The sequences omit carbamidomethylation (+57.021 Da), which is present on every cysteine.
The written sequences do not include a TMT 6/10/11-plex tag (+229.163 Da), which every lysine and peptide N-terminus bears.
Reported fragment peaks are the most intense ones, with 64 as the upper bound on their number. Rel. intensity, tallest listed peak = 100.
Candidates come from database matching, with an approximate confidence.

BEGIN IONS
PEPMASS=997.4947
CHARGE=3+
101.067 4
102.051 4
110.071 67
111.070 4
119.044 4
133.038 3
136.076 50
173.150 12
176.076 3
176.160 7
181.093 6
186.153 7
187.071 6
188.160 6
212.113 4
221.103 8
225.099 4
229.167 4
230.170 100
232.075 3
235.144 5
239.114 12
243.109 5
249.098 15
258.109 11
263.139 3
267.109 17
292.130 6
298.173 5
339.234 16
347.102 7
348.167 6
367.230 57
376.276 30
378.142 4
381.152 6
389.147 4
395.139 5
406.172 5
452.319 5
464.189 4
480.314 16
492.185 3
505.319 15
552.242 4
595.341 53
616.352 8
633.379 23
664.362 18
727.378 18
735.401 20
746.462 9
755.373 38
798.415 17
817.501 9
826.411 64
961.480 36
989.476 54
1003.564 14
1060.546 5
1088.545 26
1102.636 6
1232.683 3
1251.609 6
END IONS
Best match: HIDCAYVYQNEHEVGEAIQEK
Assignment confidence: confident
PTMs: only the fixed ones; Formula: C125[13C]8H202N32[15N]2O42S; Calculated mass: 2989.4646 Da; Error: -0.8 ppm; Intensity explained: 85%; Protein match: Aldo-keto reductase family 1 member B10 (AKR1B10, O60218); Residues: 42-62; Observed mass: 2989.462 Da; Order taken from the database: Q9-E13, G15-E16
Annotation: 110.07 (Imm-H), 136.08 (Imm-Y), 187.07 (internal GE), 230.17 (cleaved tag), 232.08 (internal CA), 235.14 (internal YV-CO), 239.11 (internal EH-CO), 243.11 (internal QN), 249.10 (internal EH-H2O), 258.11 (internal QE), 263.14 (internal YV), 267.11 (internal EH), 292.13 (internal YQ), 298.17 (b3 2+), 339.23 (a1), 347.10 (internal DCA), 367.23 (b1), 376.28 (y1), 381.15 (internal NEH), 389.15 (internal IDC), 395.14 (internal CAY), 406.17 (internal YQN), 452.32 (a2), 480.31 (b2), 505.32 (y2), 595.34 (b3), 633.38 (y3), 727.38 (a4), 746.46 (y4), 755.37 (b4), 798.42 (a5), 817.50 (y5), 826.41 (b5), 961.48 (a6), 989.48 (b6), 1003.56 (y7), 1060.55 (a7), 1088.55 (b7), 1102.64 (y8), 1251.61 (b8)

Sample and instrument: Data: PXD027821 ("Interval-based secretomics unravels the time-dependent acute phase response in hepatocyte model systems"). Species sampled: Homo sapiens. Recorded for this sample: material: secretome (cell culture supernatant). Enzymatic digestion was performed using trypsin. The instrument in this experiment was Q Exactive.